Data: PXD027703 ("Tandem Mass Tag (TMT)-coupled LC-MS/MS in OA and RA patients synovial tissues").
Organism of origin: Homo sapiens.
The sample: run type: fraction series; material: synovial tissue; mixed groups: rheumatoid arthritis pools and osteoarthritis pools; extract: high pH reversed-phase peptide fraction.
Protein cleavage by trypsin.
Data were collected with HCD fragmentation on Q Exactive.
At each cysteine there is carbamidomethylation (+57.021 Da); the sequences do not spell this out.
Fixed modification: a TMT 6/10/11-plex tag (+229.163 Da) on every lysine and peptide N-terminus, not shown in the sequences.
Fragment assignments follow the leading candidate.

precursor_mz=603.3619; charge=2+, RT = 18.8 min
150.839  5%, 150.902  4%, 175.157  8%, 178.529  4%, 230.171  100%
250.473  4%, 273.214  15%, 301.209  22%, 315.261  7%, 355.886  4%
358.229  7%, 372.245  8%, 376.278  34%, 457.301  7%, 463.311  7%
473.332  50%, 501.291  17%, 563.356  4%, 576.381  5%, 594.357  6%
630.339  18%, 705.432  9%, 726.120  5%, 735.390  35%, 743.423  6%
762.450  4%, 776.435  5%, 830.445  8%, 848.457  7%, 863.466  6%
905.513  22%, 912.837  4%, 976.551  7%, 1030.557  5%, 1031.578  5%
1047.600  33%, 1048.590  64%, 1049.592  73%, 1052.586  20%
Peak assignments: 230.17 whole tag | 376.28 y1 | 905.51 y6 | 301.21 b1 | 630.34 b4 | 501.29 b3 | 273.21 a1 | 705.43 y4 | 830.45 b6 | 372.25 b2 | 463.31 y2 | 594.36 precursor-H2O(2+) | 743.42 b5 | 576.38 y3
Leading candidate: AAEELSK (secure)
Mods: only the fixed ones
Elemental formula: C47[13C]8H94N10[15N]2O17
Matched intensity: 42%
Bond coverage: 6 of 6
Taxon: Homo sapiens
Order not fixed by the main ion series: none